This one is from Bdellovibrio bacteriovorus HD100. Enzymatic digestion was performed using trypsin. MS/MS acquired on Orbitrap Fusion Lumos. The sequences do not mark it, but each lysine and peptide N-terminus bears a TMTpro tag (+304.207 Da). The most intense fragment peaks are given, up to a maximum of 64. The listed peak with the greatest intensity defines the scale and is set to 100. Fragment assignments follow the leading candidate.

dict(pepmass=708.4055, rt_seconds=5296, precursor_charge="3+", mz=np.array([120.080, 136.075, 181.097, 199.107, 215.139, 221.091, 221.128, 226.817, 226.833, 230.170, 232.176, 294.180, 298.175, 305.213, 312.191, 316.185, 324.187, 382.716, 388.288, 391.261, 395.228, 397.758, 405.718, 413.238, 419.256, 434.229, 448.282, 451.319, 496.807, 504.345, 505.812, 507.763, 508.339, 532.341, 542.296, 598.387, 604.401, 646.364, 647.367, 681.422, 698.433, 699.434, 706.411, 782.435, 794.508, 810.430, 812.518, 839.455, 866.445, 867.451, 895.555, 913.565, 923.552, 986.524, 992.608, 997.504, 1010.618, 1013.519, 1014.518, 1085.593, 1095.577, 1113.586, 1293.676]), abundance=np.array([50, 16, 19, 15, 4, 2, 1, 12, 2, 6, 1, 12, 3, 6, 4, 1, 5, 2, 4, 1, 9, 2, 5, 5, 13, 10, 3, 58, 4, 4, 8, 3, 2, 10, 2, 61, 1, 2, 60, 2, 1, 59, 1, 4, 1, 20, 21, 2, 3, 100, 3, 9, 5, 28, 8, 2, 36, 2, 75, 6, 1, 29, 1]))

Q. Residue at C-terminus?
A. K (lysine).

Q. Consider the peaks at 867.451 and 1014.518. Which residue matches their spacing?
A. For a gap of 147.067, the match is phenylalanine (F), with residue mass 147.068.

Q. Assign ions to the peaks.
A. y1 (451.319); y2 (598.387); y3 (699.434); y4 (812.518); y5 (913.565); y6 (1010.618); y6++ (505.812); b1 (419.256); b2 (532.341); b3 (647.367); b4 (810.430); b5 (867.451); b6 (1014.518); b7 (1113.586); y3-H2O (681.422); y4-H2O (794.508); y4-H2O++ (397.758); y5-H2O (895.555); y5-H2O++ (448.282); y6-H2O (992.608); y6-H2O++ (496.807); b7-H2O (1095.577); b9-H2O (1293.676); a1 (391.261); a2 (504.345); a4 (782.435); a5 (839.455); a6 (986.524); a7 (1085.593); int(PT-H2O) (181.097); int(PT) (199.107); int(TL) (215.139); int(YG) (221.091); int(PTL-H2O) (294.180); int(VPT) (298.175); int(PTL) (312.191); int(TLT) (316.185); int(PTLT) (413.238); immonium F (120.080); immonium Y (136.075); intact tag (305.213)

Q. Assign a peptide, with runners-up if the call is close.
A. NLDYGFVPTLTFK (confidence 0.99)

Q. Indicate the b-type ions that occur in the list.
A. b1, b2, b3, b4, b5, b6 and b7.

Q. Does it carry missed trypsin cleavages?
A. No.